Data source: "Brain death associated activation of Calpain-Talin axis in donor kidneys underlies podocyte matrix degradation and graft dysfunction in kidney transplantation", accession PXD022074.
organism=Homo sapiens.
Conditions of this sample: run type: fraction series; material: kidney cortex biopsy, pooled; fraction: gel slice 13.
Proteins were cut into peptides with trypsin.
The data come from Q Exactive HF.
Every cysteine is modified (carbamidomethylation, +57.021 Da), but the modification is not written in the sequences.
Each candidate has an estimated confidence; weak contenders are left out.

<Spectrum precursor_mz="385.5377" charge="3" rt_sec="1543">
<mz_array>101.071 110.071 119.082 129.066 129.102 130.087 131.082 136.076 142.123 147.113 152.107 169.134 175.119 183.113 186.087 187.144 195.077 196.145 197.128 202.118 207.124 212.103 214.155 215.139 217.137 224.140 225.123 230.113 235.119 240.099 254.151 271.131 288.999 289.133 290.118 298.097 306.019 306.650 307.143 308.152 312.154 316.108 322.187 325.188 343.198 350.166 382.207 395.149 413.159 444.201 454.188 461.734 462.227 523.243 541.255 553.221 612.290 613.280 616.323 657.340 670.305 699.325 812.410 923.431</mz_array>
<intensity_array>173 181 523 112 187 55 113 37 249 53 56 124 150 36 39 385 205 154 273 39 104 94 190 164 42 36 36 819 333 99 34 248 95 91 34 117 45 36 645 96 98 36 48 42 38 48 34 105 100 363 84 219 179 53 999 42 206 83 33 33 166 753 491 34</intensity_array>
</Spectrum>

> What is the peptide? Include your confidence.
ITQLSAPHCK
Reliability: 99%

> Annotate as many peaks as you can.
101.071 [Q immonium], 110.071 [H immonium], 129.102 [y1-H2O], 130.087 [y1-NH3], 147.113 [y1], 187.144 [a2], 197.128 [b2-H2O], 202.118 [TQ-CO internal], 207.124 [PH-CO internal], 212.103 [TQ-H2O internal], 215.139 [b2], 230.113 [TQ internal], 235.119 [PH internal], 271.131 [y4^2], 289.133 [y2-H2O], 290.118 [y2-NH3], 298.097 [HC internal], 306.650 [y5^2], 307.143 [y2], 325.188 [b3-H2O], 343.198 [b3], 350.166 [y6^2], 395.149 [PHC internal], 444.201 [y3], 461.734 [y8-H2O^2], 462.227 [y8-NH3^2], 523.243 [y4-H2O], 541.255 [y4], 612.290 [y5], 699.325 [y6], 812.410 [y7]

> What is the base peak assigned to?
The peak at m/z 541.255 belongs to y4, i.e. the last 4 residues (PHCK), charge 1+.

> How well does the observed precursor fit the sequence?
By calculation the m/z is 385.5377, which means an error of -0.1 ppm.

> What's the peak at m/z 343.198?
The peak at m/z 343.198 is b3: the first 3 residues (ITQ), charge 1+.